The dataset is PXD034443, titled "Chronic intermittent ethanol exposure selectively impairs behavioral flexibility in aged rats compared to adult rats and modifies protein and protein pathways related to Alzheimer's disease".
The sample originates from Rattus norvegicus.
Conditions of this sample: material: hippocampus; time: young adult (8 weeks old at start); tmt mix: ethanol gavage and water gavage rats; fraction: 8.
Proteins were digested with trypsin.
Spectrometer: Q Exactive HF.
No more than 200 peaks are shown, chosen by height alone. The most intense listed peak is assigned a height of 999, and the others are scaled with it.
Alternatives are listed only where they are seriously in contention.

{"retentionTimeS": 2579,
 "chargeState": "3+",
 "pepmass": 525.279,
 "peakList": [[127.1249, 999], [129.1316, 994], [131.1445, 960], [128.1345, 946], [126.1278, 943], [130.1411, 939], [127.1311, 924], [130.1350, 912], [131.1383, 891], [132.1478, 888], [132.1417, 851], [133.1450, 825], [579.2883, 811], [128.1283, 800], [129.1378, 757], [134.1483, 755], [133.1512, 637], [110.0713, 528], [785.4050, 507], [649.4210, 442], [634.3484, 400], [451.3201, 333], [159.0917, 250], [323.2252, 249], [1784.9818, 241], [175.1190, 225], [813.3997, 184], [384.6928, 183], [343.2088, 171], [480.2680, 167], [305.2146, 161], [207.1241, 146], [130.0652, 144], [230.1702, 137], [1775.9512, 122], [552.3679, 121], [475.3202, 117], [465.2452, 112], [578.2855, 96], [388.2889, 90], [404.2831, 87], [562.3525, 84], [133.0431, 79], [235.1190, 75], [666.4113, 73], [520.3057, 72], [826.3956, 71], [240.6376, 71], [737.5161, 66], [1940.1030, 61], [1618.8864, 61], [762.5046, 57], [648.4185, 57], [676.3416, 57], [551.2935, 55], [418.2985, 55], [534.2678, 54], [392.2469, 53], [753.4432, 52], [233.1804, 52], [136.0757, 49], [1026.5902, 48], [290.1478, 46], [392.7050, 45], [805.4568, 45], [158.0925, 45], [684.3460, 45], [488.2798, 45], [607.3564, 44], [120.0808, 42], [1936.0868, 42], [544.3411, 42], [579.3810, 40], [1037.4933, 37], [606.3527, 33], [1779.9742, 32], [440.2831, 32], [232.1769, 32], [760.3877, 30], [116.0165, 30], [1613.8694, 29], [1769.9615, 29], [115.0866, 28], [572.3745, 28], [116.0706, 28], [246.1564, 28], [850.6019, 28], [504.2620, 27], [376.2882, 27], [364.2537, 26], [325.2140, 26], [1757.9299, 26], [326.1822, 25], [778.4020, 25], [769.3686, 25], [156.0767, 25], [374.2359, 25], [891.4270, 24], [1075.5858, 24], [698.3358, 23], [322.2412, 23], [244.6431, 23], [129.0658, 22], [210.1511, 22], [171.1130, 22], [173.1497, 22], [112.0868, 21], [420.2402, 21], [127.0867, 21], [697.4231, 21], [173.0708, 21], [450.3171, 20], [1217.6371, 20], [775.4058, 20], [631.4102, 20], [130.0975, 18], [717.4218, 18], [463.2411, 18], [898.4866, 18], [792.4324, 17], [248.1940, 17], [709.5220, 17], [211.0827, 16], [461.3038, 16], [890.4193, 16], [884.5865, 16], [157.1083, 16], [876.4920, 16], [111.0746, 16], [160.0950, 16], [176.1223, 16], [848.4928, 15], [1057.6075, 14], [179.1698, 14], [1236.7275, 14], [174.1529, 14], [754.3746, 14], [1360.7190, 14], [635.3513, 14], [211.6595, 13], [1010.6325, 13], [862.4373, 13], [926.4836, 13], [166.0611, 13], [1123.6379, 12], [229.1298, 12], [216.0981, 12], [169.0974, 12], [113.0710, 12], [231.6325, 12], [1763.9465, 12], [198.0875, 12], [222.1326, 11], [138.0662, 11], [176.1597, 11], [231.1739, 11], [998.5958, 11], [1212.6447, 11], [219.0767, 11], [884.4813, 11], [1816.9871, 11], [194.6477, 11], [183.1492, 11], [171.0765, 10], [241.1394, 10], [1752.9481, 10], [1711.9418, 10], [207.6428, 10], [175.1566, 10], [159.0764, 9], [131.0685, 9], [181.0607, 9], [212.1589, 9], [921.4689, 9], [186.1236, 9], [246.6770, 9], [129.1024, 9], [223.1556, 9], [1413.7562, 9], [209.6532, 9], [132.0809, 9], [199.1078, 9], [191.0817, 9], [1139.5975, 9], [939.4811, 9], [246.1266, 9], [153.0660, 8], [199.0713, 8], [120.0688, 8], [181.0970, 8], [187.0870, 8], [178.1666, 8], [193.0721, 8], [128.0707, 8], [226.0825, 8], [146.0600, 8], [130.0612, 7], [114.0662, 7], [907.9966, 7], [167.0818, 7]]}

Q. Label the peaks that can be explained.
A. 175.1190: y1+; 246.1564: y2+; 343.2088: y3+; 480.2680: y4+; 240.6376: y4++; 698.3358: y5+; 769.3686: y6+; 826.3956: y7+; 939.4811: y8+; 404.2831: b1+; 475.3202: b2+; 805.4568: b5+; 876.4920: b6+; 157.1083: y1-H2O+; 158.0925: y1-NH3+; 229.1298: y2-NH3+; 326.1822: y3-NH3+; 463.2411: y4-NH3+; 376.2882: a1+; 607.3564: a3+; 848.4928: a6+; 110.0713: imm(H); 112.0868: imm(R-NH3); 133.0431: imm(C(cam)); 159.0917: imm(W); 305.2146: cleaved tag; 126.1278: reporter; 127.1249: reporter; 127.1311: reporter; 128.1283: reporter; 128.1345: reporter; 129.1316: reporter; 129.1378: reporter; 130.1350: reporter; 130.1411: reporter; 131.1383: reporter; 131.1445: reporter; 132.1417: reporter; 132.1478: reporter; 133.1450: reporter; 133.1512: reporter; 134.1483: reporter; 111.0746: imm(H) isotope; 160.0950: imm(W) isotope; 176.1223: y1+ isotope; 241.1394: y4++ isotope

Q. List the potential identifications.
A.
  (+304.21)-VAC(+57.02)IGAW(+31.99)HPAR	0.90

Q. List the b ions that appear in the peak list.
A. b1, b2, b5 and b6.

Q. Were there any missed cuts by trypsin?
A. None.